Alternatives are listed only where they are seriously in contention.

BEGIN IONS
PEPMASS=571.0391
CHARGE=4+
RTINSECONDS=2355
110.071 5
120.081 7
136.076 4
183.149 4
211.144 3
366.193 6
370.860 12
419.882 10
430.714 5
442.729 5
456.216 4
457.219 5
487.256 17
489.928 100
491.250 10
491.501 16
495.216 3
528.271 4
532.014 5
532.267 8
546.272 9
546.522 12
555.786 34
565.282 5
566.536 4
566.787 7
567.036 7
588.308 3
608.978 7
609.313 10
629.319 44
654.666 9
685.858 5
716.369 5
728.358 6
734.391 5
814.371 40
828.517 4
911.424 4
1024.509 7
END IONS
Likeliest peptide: VGYHLEDPLFHLESPRSER
Chance of being right: 0.99
Modifications: none
Precursor error: -0.6 ppm
Bond coverage: 12 of 18
Residues whose order the peaks leave open: L5-E6, S14-R19
Labelled peaks: 366.193 y6++, 430.714 y7++, 487.256 y8++, 555.786 y9++, 370.860 y9+++, 629.319 y10++, 419.882 y10+++, 685.858 y11++, 734.391 y12++, 489.928 y12+++, 528.271 y13+++, 608.978 y15+++, 654.666 y16+++, 491.250 y16++++, 532.014 y17++++, 546.272 y18++++, 457.219 b4, 814.371 b7, 911.424 b8, 456.216 b8++, 1024.509 b9, 566.536 prec-H2O++++, 566.787 prec-NH3++++, 183.149 int PL-CO, 211.144 int PL, 495.216 int HLED, 110.071 Imm-H, 120.081 Imm-F, 136.076 Imm-Y, 491.501 y16++++ iso1, 532.267 y17++++ iso1, 546.522 y18++++ iso1, 567.036 prec-NH3++++ iso1, 609.313 y15+++ iso1

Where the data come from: Sample details: run type: standard. MS/MS fragmentation: HCD. The sample consists of synthetic peptides.